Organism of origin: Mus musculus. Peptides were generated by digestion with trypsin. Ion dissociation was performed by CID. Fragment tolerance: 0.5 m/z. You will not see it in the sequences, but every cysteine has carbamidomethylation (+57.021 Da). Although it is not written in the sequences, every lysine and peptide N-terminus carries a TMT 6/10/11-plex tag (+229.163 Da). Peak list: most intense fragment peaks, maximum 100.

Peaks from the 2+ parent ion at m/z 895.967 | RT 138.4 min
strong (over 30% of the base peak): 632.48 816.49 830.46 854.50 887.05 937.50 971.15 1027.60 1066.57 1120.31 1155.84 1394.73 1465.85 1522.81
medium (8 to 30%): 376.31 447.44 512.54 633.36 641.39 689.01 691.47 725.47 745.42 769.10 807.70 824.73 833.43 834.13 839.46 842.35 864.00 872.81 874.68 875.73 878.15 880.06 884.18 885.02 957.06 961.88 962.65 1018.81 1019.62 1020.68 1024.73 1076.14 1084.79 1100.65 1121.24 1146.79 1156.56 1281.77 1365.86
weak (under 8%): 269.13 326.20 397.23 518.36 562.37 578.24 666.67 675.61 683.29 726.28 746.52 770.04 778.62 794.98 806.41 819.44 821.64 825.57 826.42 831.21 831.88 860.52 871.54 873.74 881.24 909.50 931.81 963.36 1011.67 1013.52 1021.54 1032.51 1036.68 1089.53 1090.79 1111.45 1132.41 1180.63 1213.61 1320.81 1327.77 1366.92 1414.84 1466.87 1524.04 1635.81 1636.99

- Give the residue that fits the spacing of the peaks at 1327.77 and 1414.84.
  It works out to 87.07, which fits serine (S) (residue mass 87.03).

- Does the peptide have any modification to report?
  No, none.

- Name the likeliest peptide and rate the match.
  FSNLYPDNTLAGHI [very strong, 99%]

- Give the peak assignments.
  y2: 269.13
y3: 326.20
y4: 397.23
y7: 725.47
y9: 937.50
y10: 1100.65
y11: 1213.61
y12: 1327.77
y13: 1414.84
b3: 578.24
b4: 691.47
b5: 854.50
b7: 1066.57
b8: 1180.63
b9: 1281.77
b10: 1394.73
b11: 1465.85
b12: 1522.81
b13++: 830.46
a5: 826.42
precursor-H2O++: 887.05
y7 isotope: 726.28
b11 isotope: 1466.87

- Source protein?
  Lanosterol synthase (Lss, Q8BLN5), residues 720 to 733.

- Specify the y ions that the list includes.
  y2, y3, y4, y7, y9, y10, y11, y12 and y13.

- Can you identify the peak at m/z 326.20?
  m/z 326.20 is due to y3, that is, the last 3 residues (GHI), charge 1+.

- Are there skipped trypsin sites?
  Missed sites: 0.